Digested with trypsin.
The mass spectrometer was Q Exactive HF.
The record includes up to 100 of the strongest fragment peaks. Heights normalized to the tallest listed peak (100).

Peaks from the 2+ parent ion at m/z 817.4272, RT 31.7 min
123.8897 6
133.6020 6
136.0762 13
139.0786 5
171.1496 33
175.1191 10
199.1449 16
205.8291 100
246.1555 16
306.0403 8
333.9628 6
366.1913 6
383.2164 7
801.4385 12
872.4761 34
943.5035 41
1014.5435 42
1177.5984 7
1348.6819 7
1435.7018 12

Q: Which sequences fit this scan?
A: {"VVSGNYAAAYAALHAR": "99%"}

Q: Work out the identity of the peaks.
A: 136.0762 [Imm-Y]; 171.1496 [a2]; 175.1191 [y1]; 199.1449 [b2]; 246.1555 [y2]; 366.1913 [y3-NH3]; 383.2164 [y3]; 801.4385 [y7]; 872.4761 [y8]; 943.5035 [y9]; 1014.5435 [y10]; 1177.5984 [y11]; 1348.6819 [y13]; 1435.7018 [y14]

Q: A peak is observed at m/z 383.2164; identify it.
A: m/z 383.2164 = y3; the last 3 residues (HAR), charge 1+.

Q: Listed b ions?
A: b2.

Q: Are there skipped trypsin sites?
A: No, none.